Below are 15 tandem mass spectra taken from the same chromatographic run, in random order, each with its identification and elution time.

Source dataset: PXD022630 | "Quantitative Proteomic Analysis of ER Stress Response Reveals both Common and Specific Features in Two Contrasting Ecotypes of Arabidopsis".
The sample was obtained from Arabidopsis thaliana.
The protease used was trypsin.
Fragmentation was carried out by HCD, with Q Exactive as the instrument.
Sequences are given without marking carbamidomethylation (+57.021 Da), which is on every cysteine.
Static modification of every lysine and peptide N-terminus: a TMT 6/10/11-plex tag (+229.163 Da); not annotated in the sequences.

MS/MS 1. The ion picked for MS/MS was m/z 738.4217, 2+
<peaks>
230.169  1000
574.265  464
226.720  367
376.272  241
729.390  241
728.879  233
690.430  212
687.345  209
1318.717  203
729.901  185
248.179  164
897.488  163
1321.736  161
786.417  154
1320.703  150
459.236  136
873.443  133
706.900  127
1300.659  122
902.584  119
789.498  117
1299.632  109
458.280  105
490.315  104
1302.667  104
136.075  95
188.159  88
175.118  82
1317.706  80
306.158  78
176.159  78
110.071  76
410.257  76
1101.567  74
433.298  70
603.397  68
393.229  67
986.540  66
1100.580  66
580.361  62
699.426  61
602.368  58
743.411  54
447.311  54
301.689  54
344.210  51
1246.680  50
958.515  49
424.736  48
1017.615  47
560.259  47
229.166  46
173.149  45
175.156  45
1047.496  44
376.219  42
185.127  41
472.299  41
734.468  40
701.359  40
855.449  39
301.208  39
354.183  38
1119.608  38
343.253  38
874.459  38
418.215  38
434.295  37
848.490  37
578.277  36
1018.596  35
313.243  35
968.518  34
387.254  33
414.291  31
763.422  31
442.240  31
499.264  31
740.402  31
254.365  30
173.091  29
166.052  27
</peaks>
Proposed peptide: NDDIVSLNK - 0.99
Explained peaks:
ion	m/z
cleaved tag	230.169
b1	344.210
y1	376.272
b2	459.236
y2-18	472.299
y2	490.315
b3	574.265
y3	603.397
b4	687.345
y4	690.430
prec-17(2+)	729.901
b5	786.417
y5	789.498
b6	873.443
b6+i	874.459
y6	902.584
b7-18	968.518
b7	986.540
y7	1017.615
b8	1100.580
b8+i	1101.567
Retention time: 21.2 min

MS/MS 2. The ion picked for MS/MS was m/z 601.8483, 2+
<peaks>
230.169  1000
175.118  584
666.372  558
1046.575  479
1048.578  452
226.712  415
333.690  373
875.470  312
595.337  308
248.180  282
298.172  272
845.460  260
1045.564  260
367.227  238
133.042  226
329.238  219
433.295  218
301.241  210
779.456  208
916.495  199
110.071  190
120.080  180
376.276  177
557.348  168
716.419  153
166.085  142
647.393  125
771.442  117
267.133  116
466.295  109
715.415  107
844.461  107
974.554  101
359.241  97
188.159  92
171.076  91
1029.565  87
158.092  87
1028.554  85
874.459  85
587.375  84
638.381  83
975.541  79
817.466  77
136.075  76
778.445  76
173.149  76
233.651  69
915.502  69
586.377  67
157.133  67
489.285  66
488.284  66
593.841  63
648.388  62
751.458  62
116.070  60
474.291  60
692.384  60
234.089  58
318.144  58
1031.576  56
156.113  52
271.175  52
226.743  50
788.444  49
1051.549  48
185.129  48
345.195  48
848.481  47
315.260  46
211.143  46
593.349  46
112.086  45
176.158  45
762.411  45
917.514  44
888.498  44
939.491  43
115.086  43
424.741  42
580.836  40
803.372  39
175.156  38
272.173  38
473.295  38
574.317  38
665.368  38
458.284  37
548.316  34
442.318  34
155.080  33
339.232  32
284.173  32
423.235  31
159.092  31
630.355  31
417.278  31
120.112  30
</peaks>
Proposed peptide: VSGLEEAIR - 0.99
Explained peaks:
ion	m/z
imm. R-17	112.086
y1-17	158.092
y1	175.118
cleaved tag	230.169
y2-17	271.175
a1	301.241
b1	329.238
y3	359.241
b3	473.295
y4	488.284
b4	586.377
prec-17(2+)	593.349
prec-17(2+)+i	593.841
b5	715.415
b6	844.461
y8	874.459
b7	915.502
Retention time: 21.1 min

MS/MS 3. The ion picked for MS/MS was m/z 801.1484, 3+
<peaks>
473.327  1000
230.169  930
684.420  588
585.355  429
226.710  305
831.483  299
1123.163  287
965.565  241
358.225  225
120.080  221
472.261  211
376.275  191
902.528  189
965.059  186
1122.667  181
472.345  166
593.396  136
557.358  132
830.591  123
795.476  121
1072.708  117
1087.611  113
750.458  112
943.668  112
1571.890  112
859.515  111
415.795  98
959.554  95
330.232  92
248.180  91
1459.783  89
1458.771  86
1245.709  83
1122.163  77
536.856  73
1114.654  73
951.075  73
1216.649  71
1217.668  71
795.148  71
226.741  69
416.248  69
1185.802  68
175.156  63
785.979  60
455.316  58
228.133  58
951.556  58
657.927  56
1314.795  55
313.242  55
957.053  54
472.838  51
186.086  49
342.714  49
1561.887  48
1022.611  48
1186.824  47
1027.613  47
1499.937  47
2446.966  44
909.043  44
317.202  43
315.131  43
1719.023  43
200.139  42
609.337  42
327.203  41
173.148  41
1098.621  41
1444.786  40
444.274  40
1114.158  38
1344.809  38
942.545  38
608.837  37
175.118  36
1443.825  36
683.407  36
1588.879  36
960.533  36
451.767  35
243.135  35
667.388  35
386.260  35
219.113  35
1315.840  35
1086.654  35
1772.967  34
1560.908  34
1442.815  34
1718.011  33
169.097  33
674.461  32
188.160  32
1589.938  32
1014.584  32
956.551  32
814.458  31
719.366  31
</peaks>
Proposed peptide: QNLVFAGQELELKPK - 0.99
Explained peaks:
ion	m/z
imm. F	120.080
internal GQ	186.086
internal NL-28	200.139
internal FA	219.113
internal NL	228.133
cleaved tag	230.169
internal EL	243.135
internal GQE	315.131
internal NLV	327.203
a1	330.232
b1	358.225
y1	376.275
y3(2+)	415.795
a2	444.274
y2-18	455.316
b2	472.261
y4(2+)	472.345
y2	473.327
y5(2+)	536.856
a3	557.358
b3	585.355
y6(2+)	593.396
y7(2+)	657.927
b4-17	667.388
b4	684.420
y9(2+)	750.458
y10(2+)	785.979
prec-18(3+)	795.148
prec-17(3+)	795.476
b5-17	814.458
y3	830.591
b5	831.483
y11(2+)	859.515
b6	902.528
y12(2+)	909.043
b7-17	942.545
y4	943.668
b13-17(2+)	956.551
y13-17(2+)	957.053
b7	959.554
b13(2+)	965.059
y13(2+)	965.565
y14(2+)	1022.611
y5	1072.708
b8	1087.611
y6	1185.802
y6+i	1186.824
b9	1216.649
b9+i	1217.668
b11	1458.771
b11+i	1459.783
y9	1499.937
b12	1571.890
y11	1718.011
y11+i	1719.023
Retention time: 33.8 min

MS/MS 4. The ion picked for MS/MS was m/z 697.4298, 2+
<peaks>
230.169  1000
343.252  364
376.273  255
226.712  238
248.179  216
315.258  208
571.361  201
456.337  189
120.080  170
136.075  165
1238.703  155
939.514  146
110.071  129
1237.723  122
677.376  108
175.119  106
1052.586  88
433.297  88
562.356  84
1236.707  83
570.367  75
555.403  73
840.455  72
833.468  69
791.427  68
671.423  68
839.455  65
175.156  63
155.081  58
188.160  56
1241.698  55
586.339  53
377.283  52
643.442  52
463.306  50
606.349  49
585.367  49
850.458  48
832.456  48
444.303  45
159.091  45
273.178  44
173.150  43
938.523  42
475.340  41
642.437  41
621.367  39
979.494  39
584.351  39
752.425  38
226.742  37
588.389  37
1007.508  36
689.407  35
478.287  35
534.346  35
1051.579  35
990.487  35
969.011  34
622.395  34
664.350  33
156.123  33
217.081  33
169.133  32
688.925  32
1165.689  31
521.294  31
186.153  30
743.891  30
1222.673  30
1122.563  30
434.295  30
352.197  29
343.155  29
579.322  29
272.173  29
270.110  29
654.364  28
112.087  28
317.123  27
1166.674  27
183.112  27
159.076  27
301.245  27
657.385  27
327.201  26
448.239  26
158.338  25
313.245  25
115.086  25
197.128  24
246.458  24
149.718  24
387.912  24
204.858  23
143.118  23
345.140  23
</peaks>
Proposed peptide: LIVSMSASK - 0.90
Explained peaks:
ion	m/z
cleaved tag	230.169
a1	315.258
b1	343.252
y1	376.273
y1+i	377.283
b2	456.337
y2	463.306
y3	534.346
b3	555.403
y4	621.367
b4	642.437
prec-17(2+)	688.925
y5	752.425
y6	839.455
y7	938.523
y8	1051.579
Retention time: 28.8 min

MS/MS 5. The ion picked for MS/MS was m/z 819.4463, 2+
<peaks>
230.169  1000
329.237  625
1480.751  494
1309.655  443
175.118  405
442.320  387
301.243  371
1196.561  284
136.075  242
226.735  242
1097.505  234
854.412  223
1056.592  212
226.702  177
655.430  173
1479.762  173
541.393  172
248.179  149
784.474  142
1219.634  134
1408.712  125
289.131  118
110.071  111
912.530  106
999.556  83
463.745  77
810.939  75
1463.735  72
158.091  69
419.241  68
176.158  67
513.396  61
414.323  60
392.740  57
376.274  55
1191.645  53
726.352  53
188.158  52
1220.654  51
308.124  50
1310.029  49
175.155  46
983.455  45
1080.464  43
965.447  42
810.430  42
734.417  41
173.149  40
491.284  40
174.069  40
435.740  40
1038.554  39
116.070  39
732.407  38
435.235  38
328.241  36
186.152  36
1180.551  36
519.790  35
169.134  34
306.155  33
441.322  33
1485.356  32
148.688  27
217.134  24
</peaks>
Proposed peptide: VIVNEQSGYLMR - 0.99
Explained peaks:
ion	m/z
imm. Y	136.075
y1-17	158.091
y1	175.118
cleaved tag	230.169
y2-17	289.131
a1	301.243
y2	306.155
internal SGY	308.124
b1	329.237
a2	414.323
y3	419.241
b2	442.320
a3	513.396
b3	541.393
b4	655.430
y6	726.352
b5	784.474
prec-18(2+)	810.430
prec-17(2+)	810.939
y7	854.412
b6	912.530
y8-18	965.447
y8	983.455
b7	999.556
b8-18	1038.554
b8	1056.592
y9-17	1080.464
y9	1097.505
a9	1191.645
y10	1196.561
b9	1219.634
b9+i	1220.654
y11	1309.655
Retention time: 25.6 min

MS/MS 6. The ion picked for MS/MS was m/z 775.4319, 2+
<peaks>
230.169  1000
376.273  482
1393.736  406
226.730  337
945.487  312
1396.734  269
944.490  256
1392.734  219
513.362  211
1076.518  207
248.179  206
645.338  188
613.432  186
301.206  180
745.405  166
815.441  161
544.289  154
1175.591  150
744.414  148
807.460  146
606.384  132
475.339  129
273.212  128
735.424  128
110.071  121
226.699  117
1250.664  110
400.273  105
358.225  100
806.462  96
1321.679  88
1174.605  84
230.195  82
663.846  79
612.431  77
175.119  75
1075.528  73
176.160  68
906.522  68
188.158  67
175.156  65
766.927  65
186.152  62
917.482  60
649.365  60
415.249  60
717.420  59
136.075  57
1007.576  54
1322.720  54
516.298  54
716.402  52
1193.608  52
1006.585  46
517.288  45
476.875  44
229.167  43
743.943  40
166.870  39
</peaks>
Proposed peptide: AGGETVAEMVK - 0.99
Explained peaks:
ion	m/z
cleaved tag	230.169
a1	273.212
b1	301.206
b2	358.225
y1	376.273
b3	415.249
y2	475.339
a4	516.298
b4	544.289
y3	606.384
b5	645.338
a6	716.402
y4-18	717.420
y4	735.424
b6	744.414
prec-17(2+)	766.927
y5	806.462
b7	815.441
b8	944.490
y7	1006.585
y7+i	1007.576
b9	1075.528
b10	1174.605
Retention time: 21.3 min

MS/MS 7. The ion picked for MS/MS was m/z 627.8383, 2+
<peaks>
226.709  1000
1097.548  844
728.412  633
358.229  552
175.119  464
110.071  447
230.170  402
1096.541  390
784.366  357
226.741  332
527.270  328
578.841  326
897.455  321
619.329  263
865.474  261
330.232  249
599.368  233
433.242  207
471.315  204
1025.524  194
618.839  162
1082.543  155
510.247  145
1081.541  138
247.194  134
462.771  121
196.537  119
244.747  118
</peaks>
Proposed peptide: QLGAEHSQR - 0.99
Explained peaks:
ion	m/z
imm. H	110.071
y1	175.119
cleaved tag	230.170
a1	330.232
b1	358.229
b6(2+)	433.242
b2	471.315
y4-17	510.247
y4	527.270
b4	599.368
prec-18(2+)	618.839
prec-17(2+)	619.329
b5	728.412
y7	784.366
b6	865.474
y8	897.455
Retention time: 4.6 min

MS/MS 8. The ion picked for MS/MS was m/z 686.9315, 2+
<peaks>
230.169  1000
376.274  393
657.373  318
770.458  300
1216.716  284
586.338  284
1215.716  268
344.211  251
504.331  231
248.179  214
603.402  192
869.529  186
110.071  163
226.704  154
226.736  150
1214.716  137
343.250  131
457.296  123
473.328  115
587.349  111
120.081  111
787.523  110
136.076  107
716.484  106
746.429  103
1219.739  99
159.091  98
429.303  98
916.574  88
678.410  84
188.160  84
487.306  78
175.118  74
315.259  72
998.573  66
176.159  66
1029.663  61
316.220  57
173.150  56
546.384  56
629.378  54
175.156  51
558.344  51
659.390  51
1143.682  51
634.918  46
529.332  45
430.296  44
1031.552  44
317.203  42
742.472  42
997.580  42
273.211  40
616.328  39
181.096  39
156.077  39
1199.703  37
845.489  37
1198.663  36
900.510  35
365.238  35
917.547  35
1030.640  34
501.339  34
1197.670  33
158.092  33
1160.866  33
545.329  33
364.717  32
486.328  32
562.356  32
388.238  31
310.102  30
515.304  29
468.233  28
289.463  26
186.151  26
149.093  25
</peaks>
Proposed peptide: NLEALVQK - 0.99
Explained peaks:
ion	m/z
cleaved tag	230.169
a1	316.220
b1	344.211
y1	376.274
a2	429.303
b2	457.296
y2-18	486.328
y2-17	487.306
y2	504.331
a3	558.344
b3	586.338
b3+i	587.349
y3	603.402
a4	629.378
b4	657.373
prec-17(2+)	678.410
y4	716.484
a5	742.472
b5	770.458
y5	787.523
b6	869.529
y6	916.574
b7	997.580
y7	1029.663
Retention time: 28.4 min

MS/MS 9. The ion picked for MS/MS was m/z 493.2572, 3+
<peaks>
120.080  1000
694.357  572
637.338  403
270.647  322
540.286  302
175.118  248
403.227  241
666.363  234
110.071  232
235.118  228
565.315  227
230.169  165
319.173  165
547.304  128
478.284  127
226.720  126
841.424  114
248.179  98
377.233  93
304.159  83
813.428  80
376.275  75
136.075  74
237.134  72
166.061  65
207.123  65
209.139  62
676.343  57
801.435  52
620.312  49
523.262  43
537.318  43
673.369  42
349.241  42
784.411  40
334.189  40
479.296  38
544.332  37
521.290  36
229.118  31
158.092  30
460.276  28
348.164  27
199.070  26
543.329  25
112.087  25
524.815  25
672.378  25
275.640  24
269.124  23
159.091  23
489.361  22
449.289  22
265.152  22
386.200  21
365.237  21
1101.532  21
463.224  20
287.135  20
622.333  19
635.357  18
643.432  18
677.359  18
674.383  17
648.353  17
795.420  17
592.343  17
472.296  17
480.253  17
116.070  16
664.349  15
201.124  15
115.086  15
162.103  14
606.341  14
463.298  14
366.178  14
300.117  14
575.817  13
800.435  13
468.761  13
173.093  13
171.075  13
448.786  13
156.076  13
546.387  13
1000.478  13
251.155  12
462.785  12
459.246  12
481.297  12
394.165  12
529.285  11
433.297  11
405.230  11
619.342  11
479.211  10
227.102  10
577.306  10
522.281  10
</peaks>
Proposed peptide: FTSEFPHVER - 0.99
Explained peaks:
ion	m/z
imm. H	110.071
imm. R-17	112.087
imm. F	120.080
y1-17	158.092
y1	175.118
internal VE-28	201.124
internal PH-28	207.123
internal HV-28	209.139
internal VE	229.118
cleaved tag	230.169
internal PH	235.118
internal HV	237.134
y4(2+)	270.647
y2-17	287.135
y2	304.159
y5(2+)	319.173
internal PHV	334.189
internal HVE-18	348.164
a1	349.241
internal HVE	366.178
b1	377.233
y3-17	386.200
y3	403.227
b2-18	460.276
internal PHVE	463.224
b2	478.284
b2+i	479.296
y4-18	522.281
y4-17	523.262
a3	537.318
y4	540.286
b3-18	547.304
b3	565.315
y5-17	620.312
y5	637.338
a4	666.363
b4-18	676.343
b4	694.357
y6	784.411
a5	813.428
b5	841.424
y8	1000.478
y9	1101.532
Retention time: 19.3 min

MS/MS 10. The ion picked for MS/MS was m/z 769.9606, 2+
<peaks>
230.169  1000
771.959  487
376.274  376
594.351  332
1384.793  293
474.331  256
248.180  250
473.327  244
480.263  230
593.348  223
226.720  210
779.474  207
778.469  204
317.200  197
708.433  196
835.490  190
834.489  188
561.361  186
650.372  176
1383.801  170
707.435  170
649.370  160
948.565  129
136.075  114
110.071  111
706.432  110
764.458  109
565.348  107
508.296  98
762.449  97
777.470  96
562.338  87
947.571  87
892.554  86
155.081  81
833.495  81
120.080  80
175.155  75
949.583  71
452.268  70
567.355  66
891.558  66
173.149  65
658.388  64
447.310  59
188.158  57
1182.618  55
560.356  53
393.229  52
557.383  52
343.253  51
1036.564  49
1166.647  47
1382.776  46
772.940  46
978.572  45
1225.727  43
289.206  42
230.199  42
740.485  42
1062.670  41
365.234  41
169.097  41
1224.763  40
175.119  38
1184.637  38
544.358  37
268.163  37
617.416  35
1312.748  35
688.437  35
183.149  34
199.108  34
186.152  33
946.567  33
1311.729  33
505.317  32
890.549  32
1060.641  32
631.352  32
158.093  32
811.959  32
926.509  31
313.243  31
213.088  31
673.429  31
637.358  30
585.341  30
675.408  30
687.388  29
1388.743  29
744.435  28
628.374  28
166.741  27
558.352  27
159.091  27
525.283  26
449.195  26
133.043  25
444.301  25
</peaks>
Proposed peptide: SYLIAISGEK - 0.99
Explained peaks:
ion	m/z
imm. Y	136.075
cleaved tag	230.169
a1	289.206
b1	317.200
y1	376.274
a2	452.268
b2	480.263
y2	505.317
y3	562.338
a3	565.348
b3	593.348
y4-18	631.352
y4	649.370
b4	706.432
y5-18	744.435
y5	762.449
b5	777.470
y6	833.495
b6	890.549
y7	946.567
Retention time: 31.3 min

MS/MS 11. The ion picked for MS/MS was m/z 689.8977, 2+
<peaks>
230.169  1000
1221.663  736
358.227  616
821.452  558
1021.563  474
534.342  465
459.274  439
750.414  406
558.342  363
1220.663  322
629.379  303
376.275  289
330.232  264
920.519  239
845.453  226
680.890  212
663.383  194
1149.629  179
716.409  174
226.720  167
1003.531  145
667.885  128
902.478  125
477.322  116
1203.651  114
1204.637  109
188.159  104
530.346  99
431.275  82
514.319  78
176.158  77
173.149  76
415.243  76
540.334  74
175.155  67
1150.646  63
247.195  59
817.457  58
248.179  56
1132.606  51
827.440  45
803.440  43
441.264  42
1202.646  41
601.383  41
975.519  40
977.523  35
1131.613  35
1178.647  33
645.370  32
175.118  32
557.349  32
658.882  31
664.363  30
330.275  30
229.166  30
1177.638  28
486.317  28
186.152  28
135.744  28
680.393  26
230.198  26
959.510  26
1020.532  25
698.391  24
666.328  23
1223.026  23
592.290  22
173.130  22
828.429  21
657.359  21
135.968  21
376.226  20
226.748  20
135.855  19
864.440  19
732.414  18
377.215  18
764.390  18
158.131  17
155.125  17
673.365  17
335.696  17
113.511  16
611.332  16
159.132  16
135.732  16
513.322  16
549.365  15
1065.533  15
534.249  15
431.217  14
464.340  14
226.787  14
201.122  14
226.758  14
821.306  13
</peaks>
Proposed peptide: QTVASEGTK - 0.99
Explained peaks:
ion	m/z
internal TV-28	173.130
internal TV	201.122
cleaved tag	230.169
a1	330.232
b1	358.227
y1	376.275
a2	431.275
b2-18	441.264
b2	459.274
y2	477.322
a3	530.346
y3	534.342
b3-18	540.334
b3	558.342
a4	601.383
b4	629.379
y4-18	645.370
y4	663.383
prec-18(2+)	680.890
b5	716.409
y5	750.414
y6-18	803.440
a6	817.457
y6	821.452
b6-18	827.440
b6-17	828.429
b6	845.453
b7	902.478
y7	920.519
y8	1021.563
Retention time: 7.9 min

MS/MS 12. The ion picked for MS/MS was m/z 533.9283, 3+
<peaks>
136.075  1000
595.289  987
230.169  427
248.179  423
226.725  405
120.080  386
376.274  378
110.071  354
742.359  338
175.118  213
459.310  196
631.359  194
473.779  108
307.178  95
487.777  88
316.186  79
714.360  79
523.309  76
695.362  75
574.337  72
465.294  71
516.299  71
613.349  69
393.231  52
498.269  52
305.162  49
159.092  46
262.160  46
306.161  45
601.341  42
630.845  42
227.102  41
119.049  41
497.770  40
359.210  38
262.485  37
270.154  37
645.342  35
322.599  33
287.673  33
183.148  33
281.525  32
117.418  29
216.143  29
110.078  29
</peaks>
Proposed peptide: YSDFYGDM[+15.9949]K - 0.99
Explained peaks:
ion	m/z
imm. F	120.080
imm. Y	136.075
cleaved tag	230.169
y2(2+)	262.160
y1	376.274
b1	393.231
y2-64	459.310
y2	523.309
y3-64	574.337
b3	595.289
y4-64	631.359
y4	695.362
a4	714.360
b4	742.359
Retention time: 18.8 min

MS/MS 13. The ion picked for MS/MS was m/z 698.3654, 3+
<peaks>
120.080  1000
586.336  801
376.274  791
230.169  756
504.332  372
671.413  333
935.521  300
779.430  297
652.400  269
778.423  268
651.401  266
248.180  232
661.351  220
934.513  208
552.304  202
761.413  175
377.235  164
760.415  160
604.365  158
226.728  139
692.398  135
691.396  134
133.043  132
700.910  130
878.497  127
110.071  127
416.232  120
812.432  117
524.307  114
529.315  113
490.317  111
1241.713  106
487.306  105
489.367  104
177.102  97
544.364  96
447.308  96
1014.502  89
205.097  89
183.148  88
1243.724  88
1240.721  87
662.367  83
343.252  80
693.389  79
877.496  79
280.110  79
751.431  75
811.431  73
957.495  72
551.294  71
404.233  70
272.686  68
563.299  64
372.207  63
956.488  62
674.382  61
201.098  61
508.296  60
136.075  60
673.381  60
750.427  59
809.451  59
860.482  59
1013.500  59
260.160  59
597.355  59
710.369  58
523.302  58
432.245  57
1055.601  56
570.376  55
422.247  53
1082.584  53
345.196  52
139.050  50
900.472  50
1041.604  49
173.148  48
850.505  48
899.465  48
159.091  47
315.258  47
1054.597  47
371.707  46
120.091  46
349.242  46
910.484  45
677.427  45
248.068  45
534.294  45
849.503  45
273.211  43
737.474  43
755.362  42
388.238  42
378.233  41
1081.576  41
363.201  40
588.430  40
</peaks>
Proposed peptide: FLNSSVGFGGSCFQK - 0.99
Explained peaks:
ion	m/z
imm. F	120.080
imm. C(cam)	133.043
internal GF-28	177.102
internal GF	205.097
cleaved tag	230.169
internal SC	248.068
a1	349.242
y1	376.274
b1	377.235
b1+i	378.233
y2-17	487.306
b2	490.317
y2	504.332
b3	604.365
y3	651.401
b4-18	673.381
b4	691.396
a5	750.427
b5-18	760.415
b5	778.423
y4	811.431
a6	849.503
a6+i	850.505
b6-17	860.482
b6	877.496
b7	934.513
b8	1081.576
b8+i	1082.584
Retention time: 35.9 min

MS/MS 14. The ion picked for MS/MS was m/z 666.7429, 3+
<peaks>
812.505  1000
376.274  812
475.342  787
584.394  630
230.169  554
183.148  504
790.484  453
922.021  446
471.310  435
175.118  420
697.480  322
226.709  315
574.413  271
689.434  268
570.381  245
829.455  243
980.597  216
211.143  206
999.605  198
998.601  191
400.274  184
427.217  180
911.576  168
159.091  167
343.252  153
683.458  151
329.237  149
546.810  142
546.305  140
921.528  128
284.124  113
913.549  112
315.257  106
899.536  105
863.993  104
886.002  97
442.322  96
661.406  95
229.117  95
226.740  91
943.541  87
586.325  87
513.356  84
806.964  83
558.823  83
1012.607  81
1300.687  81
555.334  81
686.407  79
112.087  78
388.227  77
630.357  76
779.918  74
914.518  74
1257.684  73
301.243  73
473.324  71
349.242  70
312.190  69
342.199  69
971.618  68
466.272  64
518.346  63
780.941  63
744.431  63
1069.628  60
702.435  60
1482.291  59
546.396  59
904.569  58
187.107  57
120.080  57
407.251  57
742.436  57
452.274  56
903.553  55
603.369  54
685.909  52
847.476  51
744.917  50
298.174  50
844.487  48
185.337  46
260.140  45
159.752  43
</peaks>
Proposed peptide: VAALLDVSPITDVVK - 0.99
Explained peaks:
ion	m/z
internal PI-28	183.148
internal VS	187.107
internal PI	211.143
internal LD	229.117
cleaved tag	230.169
internal SPI	298.174
a1	301.243
internal PIT	312.190
b1	329.237
internal LLD	342.199
y1	376.274
b2	400.274
internal PITD	427.217
b3	471.310
y2	475.342
y3	574.413
b4	584.394
y4	689.434
b5	697.480
y5	790.484
b6	812.505
b7	911.576
b8-18	980.597
b8	998.601
prec(2+)	999.605
Retention time: 51.0 min

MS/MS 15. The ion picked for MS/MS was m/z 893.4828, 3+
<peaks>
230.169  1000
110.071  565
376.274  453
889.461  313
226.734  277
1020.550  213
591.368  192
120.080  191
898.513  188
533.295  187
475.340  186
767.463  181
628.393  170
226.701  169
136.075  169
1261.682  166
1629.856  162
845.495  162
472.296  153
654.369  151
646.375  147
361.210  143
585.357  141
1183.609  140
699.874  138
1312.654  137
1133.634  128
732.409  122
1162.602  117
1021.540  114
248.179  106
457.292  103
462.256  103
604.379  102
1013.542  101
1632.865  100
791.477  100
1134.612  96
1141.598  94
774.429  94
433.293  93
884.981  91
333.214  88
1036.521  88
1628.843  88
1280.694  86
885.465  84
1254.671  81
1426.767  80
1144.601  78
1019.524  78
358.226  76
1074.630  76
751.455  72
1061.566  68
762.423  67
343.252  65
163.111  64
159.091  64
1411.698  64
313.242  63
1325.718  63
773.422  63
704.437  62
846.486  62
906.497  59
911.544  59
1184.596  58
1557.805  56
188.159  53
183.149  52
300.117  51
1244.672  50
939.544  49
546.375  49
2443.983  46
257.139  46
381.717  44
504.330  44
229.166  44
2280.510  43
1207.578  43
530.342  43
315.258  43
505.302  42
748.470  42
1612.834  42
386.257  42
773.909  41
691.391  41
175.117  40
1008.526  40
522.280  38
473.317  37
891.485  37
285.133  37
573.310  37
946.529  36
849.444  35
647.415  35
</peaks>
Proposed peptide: LEPYITDTVHFINDSISQK - 0.99
Explained peaks:
ion	m/z
imm. H	110.071
imm. F	120.080
imm. Y	136.075
cleaved tag	230.169
a1	315.258
b1	343.252
y1	376.274
b2	472.296
y2	504.330
y3	591.368
b10(2+)	699.874
y4	704.437
b4	732.409
b11(2+)	773.422
y5	791.477
b5	845.495
b5+i	846.486
y6	906.497
b6	946.529
y7	1020.550
y7+i	1021.540
b7	1061.566
y8	1133.634
a8	1134.612
b8-18	1144.601
b8	1162.602
b9	1261.682
y9	1280.694
Retention time: 48.0 min